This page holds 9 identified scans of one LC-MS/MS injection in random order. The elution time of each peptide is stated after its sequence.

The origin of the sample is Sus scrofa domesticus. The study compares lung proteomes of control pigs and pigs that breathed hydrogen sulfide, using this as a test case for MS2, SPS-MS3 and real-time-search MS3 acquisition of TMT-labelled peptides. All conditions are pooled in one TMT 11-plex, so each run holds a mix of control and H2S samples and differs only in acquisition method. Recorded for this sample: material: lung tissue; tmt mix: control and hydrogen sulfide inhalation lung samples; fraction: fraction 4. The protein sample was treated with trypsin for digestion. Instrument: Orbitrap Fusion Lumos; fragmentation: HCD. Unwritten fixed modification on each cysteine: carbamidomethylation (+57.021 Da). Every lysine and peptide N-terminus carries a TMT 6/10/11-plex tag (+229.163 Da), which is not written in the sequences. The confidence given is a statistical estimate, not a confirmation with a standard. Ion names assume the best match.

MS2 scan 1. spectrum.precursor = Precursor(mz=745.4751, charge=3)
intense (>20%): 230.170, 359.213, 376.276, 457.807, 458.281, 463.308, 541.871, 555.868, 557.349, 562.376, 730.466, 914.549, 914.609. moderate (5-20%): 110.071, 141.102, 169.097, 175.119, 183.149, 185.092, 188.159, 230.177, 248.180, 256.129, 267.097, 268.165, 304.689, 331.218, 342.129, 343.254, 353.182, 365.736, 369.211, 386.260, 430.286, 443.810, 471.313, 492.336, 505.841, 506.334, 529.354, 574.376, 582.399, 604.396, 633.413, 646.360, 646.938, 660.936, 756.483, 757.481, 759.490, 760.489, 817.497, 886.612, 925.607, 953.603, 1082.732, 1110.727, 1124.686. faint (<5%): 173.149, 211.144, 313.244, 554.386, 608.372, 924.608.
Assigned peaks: 141.102 = internal PA-28 | 169.097 = internal PA | 183.149 = internal PI-28 | 185.092 = internal PS | 211.144 = internal PI | 230.170 = tag ion | 256.129 = internal SPA | 268.165 = internal PAV | 331.218 = a1 | 353.182 = internal PSPA | 359.213 = b1 | 365.736 = y5^2+ | 376.276 = y1 | 430.286 = a2 | 457.807 = b4^2+ | 458.281 = b2 | 463.308 = y2 | 506.334 = b5^2+ | 529.354 = a3 | 554.386 = internal VKP | 555.868 = b6^2+ | 557.349 = b3 | 562.376 = y3 | 604.396 = b7^2+ | 633.413 = y4 | 660.936 = b8^2+ | 730.466 = y5 | 817.497 = y6 | 886.612 = a4 | 914.549 = y7 | 914.609 = b4 | 1082.732 = a6 | 1110.727 = b6 | 1124.686 = y9
Putative peptide: EVVKPVPIPSPAVSK
Conf.: secure, 99%
Recorded at 113.3 min

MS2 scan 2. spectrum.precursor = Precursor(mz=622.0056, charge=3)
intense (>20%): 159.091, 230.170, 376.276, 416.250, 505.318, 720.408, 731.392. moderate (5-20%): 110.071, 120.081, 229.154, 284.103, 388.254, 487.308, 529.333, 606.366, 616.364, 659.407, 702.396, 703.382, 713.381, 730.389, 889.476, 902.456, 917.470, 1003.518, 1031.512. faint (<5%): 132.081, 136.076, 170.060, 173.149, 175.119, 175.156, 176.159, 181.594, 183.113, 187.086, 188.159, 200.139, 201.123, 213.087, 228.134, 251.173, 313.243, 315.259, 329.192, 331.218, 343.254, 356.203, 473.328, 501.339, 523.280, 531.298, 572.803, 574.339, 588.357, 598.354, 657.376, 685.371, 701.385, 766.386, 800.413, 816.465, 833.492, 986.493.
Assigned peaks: 159.091 = W immonium | 183.113 = internal IS-18 | 200.139 = internal NL-28 | 201.123 = internal IS | 228.134 = internal NL | 230.170 = tag ion | 376.276 = y1 | 388.254 = a1 | 416.250 = b1 | 487.308 = y2-18 | 501.339 = a2 | 505.318 = y2 | 529.333 = b2 | 588.357 = y3-18 | 598.354 = b3-18 | 606.366 = y3 | 616.364 = b3 | 702.396 = y4-18 | 703.382 = y4-17 | 713.381 = b4-18 | 720.408 = y4 | 731.392 = b4 | 816.465 = y5-17 | 833.492 = y5 | 889.476 = a5 | 917.470 = b5 | 1003.518 = a6 | 1031.512 = b6
Putative peptide: WISDWNLNTEK
Conf.: secure, 99%
Recorded at 145.5 min

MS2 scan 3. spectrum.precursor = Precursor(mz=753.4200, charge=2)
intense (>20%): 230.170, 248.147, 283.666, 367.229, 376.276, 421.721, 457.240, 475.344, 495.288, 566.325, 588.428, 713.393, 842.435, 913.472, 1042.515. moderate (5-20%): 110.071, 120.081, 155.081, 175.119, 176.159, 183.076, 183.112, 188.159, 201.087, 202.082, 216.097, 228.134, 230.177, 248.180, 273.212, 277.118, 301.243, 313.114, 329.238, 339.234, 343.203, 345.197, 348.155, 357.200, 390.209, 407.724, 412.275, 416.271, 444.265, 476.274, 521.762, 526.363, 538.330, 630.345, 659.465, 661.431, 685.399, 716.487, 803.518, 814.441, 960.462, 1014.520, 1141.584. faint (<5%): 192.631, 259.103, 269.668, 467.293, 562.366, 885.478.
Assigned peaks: 230.170 = tag ion | 345.197 = b1 | 376.276 = y1 | 416.271 = a2 | 444.265 = b2 | 475.344 = y2 | 630.345 = b3 | 960.462 = b6
Putative peptide: DVWSNEAVK
Conf.: secure, 99%
Recorded at 101.0 min

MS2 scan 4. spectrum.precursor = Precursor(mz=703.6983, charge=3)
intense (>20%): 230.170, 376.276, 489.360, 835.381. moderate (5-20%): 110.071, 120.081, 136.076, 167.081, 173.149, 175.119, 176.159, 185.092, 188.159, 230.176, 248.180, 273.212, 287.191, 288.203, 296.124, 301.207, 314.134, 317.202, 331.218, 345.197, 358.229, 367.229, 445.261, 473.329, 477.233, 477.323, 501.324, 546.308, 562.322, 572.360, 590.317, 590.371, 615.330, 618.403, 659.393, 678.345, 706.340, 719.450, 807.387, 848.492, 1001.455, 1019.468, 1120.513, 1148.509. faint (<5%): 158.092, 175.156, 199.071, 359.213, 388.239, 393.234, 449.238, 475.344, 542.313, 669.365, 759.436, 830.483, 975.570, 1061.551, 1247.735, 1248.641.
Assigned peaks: 230.170 = tag ion | 296.124 = internal EPS-18 | 314.134 = internal EPS | 317.202 = b1 | 376.276 = y1 | 445.261 = b2 | 489.360 = y2 | 546.308 = b3 | 618.403 = y3 | 678.345 = a4 | 706.340 = b4 | 719.450 = y4 | 807.387 = a5 | 830.483 = y5-18 | 835.381 = b5 | 848.492 = y5 | 1001.455 = b7-18 | 1019.468 = b7 | 1120.513 = a8 | 1148.509 = b8
Putative peptide: SQTCEPSELETEIK
Conf.: secure, 99%
Recorded at 105.6 min

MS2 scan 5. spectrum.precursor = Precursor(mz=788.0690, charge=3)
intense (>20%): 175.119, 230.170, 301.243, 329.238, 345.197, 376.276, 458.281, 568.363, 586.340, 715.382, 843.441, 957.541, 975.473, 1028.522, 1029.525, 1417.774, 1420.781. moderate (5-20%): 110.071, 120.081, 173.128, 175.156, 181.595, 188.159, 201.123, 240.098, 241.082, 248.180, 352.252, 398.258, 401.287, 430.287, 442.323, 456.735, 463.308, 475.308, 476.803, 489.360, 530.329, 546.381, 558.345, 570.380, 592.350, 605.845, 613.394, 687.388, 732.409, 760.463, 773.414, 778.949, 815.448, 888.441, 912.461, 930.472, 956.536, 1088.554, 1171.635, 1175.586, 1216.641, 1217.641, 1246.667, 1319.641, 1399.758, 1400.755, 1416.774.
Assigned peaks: 175.119 = y1 | 230.170 = tag ion | 345.197 = b1 | 401.287 = y3 | 430.287 = a2 | 458.281 = b2 | 530.329 = y4 | 558.345 = a3 | 586.340 = b3 | 687.388 = a4 | 715.382 = b4 | 773.414 = y6 | 815.448 = a5 | 843.441 = b5 | 888.441 = y7 | 912.461 = b6-18 | 930.472 = b6 | 975.473 = y8 | 1088.554 = y9 | 1175.586 = y10 | 1319.641 = y12
Putative peptide: DLQEQSLGSSLSDNEELIR
Conf.: secure, 99%
Recorded at 130.3 min

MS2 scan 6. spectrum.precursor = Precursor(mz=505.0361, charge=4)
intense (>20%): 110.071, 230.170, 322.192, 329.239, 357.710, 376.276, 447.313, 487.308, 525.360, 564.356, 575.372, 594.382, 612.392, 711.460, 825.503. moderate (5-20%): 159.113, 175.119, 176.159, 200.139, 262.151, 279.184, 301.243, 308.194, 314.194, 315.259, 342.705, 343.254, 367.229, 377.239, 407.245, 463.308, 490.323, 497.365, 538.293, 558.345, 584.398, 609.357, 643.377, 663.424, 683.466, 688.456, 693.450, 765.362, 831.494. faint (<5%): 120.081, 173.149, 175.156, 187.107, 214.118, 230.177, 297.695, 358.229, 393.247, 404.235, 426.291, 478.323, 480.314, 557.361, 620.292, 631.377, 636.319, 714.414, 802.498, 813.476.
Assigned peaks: 110.071 = H immonium | 120.081 = F immonium | 230.170 = tag ion | 315.259 = a1 | 322.192 = b3^2+ | 343.254 = b1 | 357.710 = b4^2+ | 376.276 = y1 | 407.245 = b5^2+ | 463.308 = y2 | 478.323 = a2 | 538.293 = b7^2+ | 564.356 = y3 | 643.377 = b3 | 663.424 = y4 | 714.414 = b4 | 813.476 = b5
Putative peptide: LYHAVFDAAHVTSK
Conf.: secure, 99%
Recorded at 111.3 min

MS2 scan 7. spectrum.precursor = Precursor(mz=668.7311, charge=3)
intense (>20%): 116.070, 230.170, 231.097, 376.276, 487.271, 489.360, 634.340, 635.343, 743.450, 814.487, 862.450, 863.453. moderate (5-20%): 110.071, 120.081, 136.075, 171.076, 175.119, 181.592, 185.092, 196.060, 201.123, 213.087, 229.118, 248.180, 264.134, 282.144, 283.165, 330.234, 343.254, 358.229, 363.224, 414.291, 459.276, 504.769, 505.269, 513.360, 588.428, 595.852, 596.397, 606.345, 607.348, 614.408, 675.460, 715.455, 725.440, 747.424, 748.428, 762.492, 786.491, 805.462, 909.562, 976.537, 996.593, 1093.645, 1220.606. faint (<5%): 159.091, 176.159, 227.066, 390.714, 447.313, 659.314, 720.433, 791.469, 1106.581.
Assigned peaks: 120.081 = F immonium | 230.170 = tag ion | 264.134 = internal PPS-18 | 282.144 = internal PPS | 343.254 = b1 | 376.276 = y1 | 414.291 = b2 | 489.360 = y2 | 513.360 = b3 | 588.428 = y3 | 595.852 = y9^2+ | 596.397 = b4-18 | 614.408 = b4 | 675.460 = y4 | 715.455 = a5 | 725.440 = b5-18 | 743.450 = b5 | 762.492 = y5 | 786.491 = a6 | 814.487 = b6 | 909.562 = y6 | 996.593 = y7 | 1093.645 = y8
Putative peptide: LAVTEAPPSFSSVLK
Conf.: secure, 99%
Recorded at 143.2 min

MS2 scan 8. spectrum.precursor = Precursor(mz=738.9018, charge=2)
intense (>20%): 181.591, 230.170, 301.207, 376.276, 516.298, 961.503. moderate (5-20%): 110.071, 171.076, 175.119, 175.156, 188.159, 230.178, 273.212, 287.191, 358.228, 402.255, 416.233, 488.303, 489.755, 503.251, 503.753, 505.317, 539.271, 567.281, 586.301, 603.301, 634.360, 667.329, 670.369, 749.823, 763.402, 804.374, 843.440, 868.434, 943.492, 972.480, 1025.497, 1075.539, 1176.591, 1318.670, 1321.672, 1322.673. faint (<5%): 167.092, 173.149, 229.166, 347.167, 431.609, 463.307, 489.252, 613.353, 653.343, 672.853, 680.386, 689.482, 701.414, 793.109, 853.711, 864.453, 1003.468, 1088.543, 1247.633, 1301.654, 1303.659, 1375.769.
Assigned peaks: 230.170 = tag ion | 273.212 = a1 | 301.207 = b1 | 376.276 = y1 | 402.255 = b2 | 488.303 = a3 | 505.317 = y2 | 516.298 = b3 | 613.353 = b4 | 634.360 = y3 | 763.402 = y4 | 843.440 = b6 | 864.453 = y5 | 943.492 = y6-18 | 961.503 = y6 | 972.480 = b7 | 1075.539 = y7 | 1176.591 = y8
Putative peptide: ATNPTEEEK
Conf.: secure, 99%
Recorded at 52.9 min

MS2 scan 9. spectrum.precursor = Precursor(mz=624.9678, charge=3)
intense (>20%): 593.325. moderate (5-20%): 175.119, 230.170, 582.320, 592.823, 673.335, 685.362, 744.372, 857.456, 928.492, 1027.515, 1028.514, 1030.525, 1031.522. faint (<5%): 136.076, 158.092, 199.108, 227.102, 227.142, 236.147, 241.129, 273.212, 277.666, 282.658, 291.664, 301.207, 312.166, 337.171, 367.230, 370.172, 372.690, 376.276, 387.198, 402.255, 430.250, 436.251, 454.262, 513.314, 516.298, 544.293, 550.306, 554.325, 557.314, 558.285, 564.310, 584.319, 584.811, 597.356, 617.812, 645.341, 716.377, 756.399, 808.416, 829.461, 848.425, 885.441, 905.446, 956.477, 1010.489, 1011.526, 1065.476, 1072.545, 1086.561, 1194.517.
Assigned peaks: 136.076 = Y immonium | 158.092 = y1-17 | 175.119 = y1 | 230.170 = tag ion | 282.658 = b3-18^2+ | 291.664 = b3^2+ | 367.230 = b1 | 370.172 = y3-17 | 387.198 = y3 | 436.251 = b2-18 | 454.262 = b2 | 554.325 = a3 | 564.310 = b3-18 | 582.320 = b3 | 685.362 = y6 | 808.416 = b5 | 848.425 = y7 | 905.446 = y8 | 1065.476 = y9 | 1194.517 = y10
Putative peptide: HSQPECGYGLQPDR
Conf.: secure, 99%
Probable second peptide in the scan: AENEALAM[+15.9949]R (2+), giving 430.250 = b2 | 544.293 = b3 | 673.335 = b4 | 744.372 = b5 | 857.456 = b6 | 928.492 = b7
Recorded at 55.1 min